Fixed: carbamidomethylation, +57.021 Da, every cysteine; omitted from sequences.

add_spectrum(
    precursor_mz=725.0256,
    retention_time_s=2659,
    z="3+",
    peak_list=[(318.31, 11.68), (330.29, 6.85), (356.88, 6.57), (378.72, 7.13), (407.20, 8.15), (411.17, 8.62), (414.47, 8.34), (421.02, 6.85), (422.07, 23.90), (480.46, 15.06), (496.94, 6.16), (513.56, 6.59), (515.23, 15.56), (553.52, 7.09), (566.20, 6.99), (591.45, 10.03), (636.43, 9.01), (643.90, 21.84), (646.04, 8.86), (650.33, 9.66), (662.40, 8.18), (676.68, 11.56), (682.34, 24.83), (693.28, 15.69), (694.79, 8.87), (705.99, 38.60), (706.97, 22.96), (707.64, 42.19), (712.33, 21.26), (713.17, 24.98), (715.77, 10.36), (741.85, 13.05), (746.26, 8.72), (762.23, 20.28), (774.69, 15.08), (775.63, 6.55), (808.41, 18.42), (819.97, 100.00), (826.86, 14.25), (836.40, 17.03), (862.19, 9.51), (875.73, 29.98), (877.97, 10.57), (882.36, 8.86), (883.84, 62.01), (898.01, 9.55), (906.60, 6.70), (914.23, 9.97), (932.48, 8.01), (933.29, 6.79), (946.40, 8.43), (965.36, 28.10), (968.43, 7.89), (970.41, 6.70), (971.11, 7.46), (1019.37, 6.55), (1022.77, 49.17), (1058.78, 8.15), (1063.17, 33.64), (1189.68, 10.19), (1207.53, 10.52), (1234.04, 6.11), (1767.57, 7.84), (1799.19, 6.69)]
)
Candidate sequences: {"GADYQDIDCFITDKVLTAK": "99%"}
Modifications: only the fixed ones | Chemical formula: C95H149N23O33S | Monoisotopic mass: 2172.0409 Da | Intensity explained: 41% | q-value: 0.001 | Species: Trichococcus patagoniensis | Measured neutral mass: 2172.055 Da | Order taken from the database: D8-T12, D13-K19
Ions assigned: y7+ (774.69), y12++ (705.99), y13++ (762.23), y14++ (819.97), y15++ (883.84), y16++ (965.36), y17++ (1022.77), y17+++ (682.34), y18++ (1058.78), b4+ (407.20), b6+ (650.33), b7-NH3+ (746.26), y8+ or y15-NH3++ (875.73), y7+ M+1 (775.63)

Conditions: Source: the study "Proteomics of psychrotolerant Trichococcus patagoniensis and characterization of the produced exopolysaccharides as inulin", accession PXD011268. The sample comes from Trichococcus patagoniensis. Sample details: strain: DSM 18806T; material: cells; treatment: growth at 30 °C; extract: French press lysate, in-gel tryptic digest; fraction: gel slice c. The digesting enzyme was trypsin. How were the spectra acquired? On LTQ Orbitrap, using CID. Fragment m/z values are accurate only to about 0.5.